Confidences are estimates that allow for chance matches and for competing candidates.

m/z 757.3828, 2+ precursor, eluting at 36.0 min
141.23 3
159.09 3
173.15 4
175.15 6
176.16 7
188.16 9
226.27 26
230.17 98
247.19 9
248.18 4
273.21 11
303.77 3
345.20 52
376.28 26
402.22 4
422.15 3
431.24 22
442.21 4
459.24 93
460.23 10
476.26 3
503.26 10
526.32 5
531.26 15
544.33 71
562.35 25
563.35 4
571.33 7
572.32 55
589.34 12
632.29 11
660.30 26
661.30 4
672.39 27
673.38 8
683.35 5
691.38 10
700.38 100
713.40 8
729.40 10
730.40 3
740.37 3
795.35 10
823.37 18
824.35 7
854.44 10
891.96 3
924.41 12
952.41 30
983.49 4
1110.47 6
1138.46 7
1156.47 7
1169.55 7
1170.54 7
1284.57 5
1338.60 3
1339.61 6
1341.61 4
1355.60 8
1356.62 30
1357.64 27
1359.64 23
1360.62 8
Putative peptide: [TMT6plex]-DGEEYEWK[TMT6plex], secure
Chemical formula: C63[13C]8H102N12[15N]2O22
Monoisotopic mass: 1512.7502 Da
Explained intensity: 35%
Bonds covered: 7 of 7
Source protein: Sodium bicarbonate cotransporter 3 (SLC4A7, Q9Y6M7)
Position in protein: 123-130
Organism: Homo sapiens
Neutral mass: 1512.751 Da
Order not shown by the fragments: none
Marked peaks: immonium W at 159.09, whole tag at 230.17, b1 at 345.20, y1 at 376.28, b2 at 402.22, a3 at 503.26, b3 at 531.26, y2 at 562.35, b4 at 660.30, y3-H2O at 673.38, y3 at 691.38, b5 at 823.37, y4 at 854.44, a6 at 924.41, b6 at 952.41, y5 at 983.49, b7 at 1138.46, y7 at 1169.55

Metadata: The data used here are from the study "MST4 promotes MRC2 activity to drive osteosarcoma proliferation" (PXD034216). Sample species: Homo sapiens. Conditions of this sample: strain: SaOS-2; material: osteosarcoma cells; tmt mix: MST4 overexpression and empty vector control, three replicates each. Peptides were produced with trypsin as the protease. These are HCD spectra acquired on Orbitrap Fusion.